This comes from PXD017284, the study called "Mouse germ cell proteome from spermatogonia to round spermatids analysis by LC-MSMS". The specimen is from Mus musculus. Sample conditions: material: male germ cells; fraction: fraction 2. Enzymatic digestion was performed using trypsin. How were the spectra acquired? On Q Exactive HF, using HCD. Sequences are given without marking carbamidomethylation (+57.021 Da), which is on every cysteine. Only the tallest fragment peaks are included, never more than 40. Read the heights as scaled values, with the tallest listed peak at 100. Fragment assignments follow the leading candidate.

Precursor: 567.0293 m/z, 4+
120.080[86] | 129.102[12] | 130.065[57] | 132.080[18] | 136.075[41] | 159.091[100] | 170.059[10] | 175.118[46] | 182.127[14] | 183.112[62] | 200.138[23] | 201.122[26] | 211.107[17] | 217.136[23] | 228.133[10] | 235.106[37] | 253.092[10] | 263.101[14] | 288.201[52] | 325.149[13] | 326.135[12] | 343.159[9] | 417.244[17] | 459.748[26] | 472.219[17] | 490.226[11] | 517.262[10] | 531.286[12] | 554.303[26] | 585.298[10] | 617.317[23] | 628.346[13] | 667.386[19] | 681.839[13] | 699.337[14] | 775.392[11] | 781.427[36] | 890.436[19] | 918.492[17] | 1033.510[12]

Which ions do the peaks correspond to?
y1 +R = 175.12; y2 +L = 288.20; y3 +E = 417.24; y4 +H = 554.30; y5 +L = 667.39; y6 +N = 781.43; y7 +H = 918.49; y7 2+ = 459.75; y8 +D = 1033.51; y8 2+ = 517.26; y10 2+ +VT = 617.32; y11 2+ +E = 681.84; b2 +QV = 228.13; b3 +D = 343.16; b4 +F = 490.23; b2-NH3 = 211.11; b3-H2O = 325.15; b3-NH3 = 326.14; b4-H2O = 472.22; b5-H2O = 585.30; b6-H2O = 699.34; a2 = 200.14; int(VT-H2O) = 183.11; int(VT) = 201.12; int(DF-CO) = 235.11; int(DH) = 253.09; int(DF) = 263.10; imm. F = 120.08; imm. W = 159.09

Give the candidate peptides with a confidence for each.
- QVDFLNWEVTDHNLHELR | 0.99